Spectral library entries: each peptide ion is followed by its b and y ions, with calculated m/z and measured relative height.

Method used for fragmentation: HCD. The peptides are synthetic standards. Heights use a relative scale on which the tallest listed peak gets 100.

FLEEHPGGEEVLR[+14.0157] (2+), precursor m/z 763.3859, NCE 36
189.135	19	y1
261.160	9	b2
390.202	3	b3
401.287	3	y3
435.738	3	y8++
504.267	8	y9++
656.304	5	b5
716.394	3	y6
773.415	7	y7
870.468	100	y8
1007.527	10	y9
1136.569	3	y10

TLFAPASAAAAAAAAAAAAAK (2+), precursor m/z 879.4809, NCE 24
147.113	2	y1
215.139	18	b2
218.150	3	y2
289.187	3	y3
360.224	4	y4
362.207	46	b3
431.261	4	y5
433.245	37	b4
502.298	4	y6
530.297	1	b5
573.336	7	y7
601.334	5	b6
644.373	9	y8
663.362	83	y17++
688.366	5	b7
698.881	25	y18++
715.410	19	y9
759.404	11	b8
772.415	8	y19++
786.447	21	y10
830.441	9	b9
857.484	24	y11
901.478	7	b10
928.521	27	y12
972.515	4	b11
999.558	29	y13
1043.552	4	b12
1070.595	17	y14
1114.589	2	b13
1157.627	13	y15
1185.626	2	b14
1228.664	6	y16
1325.717	100	y17
1396.754	10	y18
1543.823	4	y19

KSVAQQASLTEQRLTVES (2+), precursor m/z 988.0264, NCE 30
216.134	19	b2
315.203	33	b3
386.240	43	b4
514.298	26	b5
642.357	40	b6
704.394	21	y6
713.394	50	b7
714.384	31	b13++
770.926	29	b14++
800.426	17	b8
821.450	67	b15++
832.452	55	y7
870.984	79	b16++
913.510	31	b9
935.505	100	b17++
961.495	45	y8
1014.558	10	b10
1062.543	74	y9
1143.600	19	b11
1175.627	40	y10
1262.659	86	y11
1333.696	79	y12
1427.760	10	b13
1461.754	31	y13

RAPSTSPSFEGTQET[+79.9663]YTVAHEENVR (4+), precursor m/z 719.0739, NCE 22
349.185	4	b7++
392.701	9	b8++
466.235	7	b9++
477.244	8	y8++
513.278	6	b5
527.767	5	y9++
530.757	29	b10++
559.267	10	b11++
586.256	12	y14+++
600.310	71	b6
605.263	13	y15+++
609.299	5	y10++
609.791	10	b12++
648.277	14	y16+++
697.300	23	y17+++
699.806	9	y11++
738.342	6	b14++
758.662	79	y19+++
764.327	20	y12++
784.395	34	b8
787.673	7	y20+++
828.357	6	y13++
828.849	6	b15++
878.881	19	y14++
907.391	100	y15++
931.463	18	b9
971.913	36	y16++
1045.447	17	y17++
1045.957	15	b19++
1060.506	14	b10
1088.963	10	y18++
1137.489	11	y19++

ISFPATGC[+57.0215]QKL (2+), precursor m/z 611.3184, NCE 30
132.102	7	y1
201.123	18	b2
260.197	7	y2
348.192	1	b3
388.255	1	y3
437.726	65	y8++
511.260	34	y9++
548.286	2	y4
554.776	2	y10++
605.308	10	y5
706.355	17	y6
777.392	17	y7
834.381	1	b8
874.445	100	y8
962.440	2	b9
1021.514	13	y9
1090.535	2	b10
1108.546	13	y10

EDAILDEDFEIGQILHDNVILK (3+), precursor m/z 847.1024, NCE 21
245.077	4	b2
316.114	17	b3
429.198	14	b4
542.282	5	b5
625.367	3	y11++
657.309	2	b6
681.909	2	y12++
746.430	1	y13++
819.964	3	y14++
877.478	7	y15++
941.999	13	y16++
999.513	60	y17++
1056.055	100	y18++
1112.597	13	y19++
1148.115	7	y20++

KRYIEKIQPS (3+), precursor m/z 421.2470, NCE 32
106.050	7	y1
203.103	100	y2
285.203	4	b2
345.700	3	b5++
409.748	11	b6++
448.267	5	b3
466.290	18	b7++
530.319	9	b8++
561.351	7	b4
572.340	3	y5
690.393	38	b5
818.488	14	b6
931.572	5	b7

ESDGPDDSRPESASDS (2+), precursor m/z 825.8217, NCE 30
106.050	18	y1
217.082	26	b2
221.077	81	y2
308.109	55	y3
332.109	15	b3
379.146	20	y4
389.130	15	b4
466.178	28	y5
528.715	5	b10++
601.210	9	b6
631.760	88	y12++
636.752	9	b12++
660.271	46	y13++
672.271	24	b13++
692.273	96	y7
715.787	16	b14++
716.237	11	b7
717.784	20	y14++
761.300	11	y15++
773.300	27	b15++
848.374	43	y8
935.406	100	y9
959.370	65	b9
1050.433	62	y10
1056.423	8	b10
1165.460	31	y11
1185.465	28	b11
1262.513	89	y12
1272.497	18	b12
1319.535	68	y13
1343.535	38	b13
1430.567	14	b14
1434.562	33	y14

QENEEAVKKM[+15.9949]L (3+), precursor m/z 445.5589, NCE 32
132.102	22	y1
258.108	9	b2
268.167	9	y4++
279.137	35	y2
317.701	19	y5++
353.220	66	y6++
407.232	61	y3
417.741	35	y7++
482.263	33	y8++
501.194	13	b4
535.327	100	y4
539.284	75	y9++
602.287	45	b10++
603.805	20	y10++
634.396	50	y5
705.433	64	y6
834.475	24	y7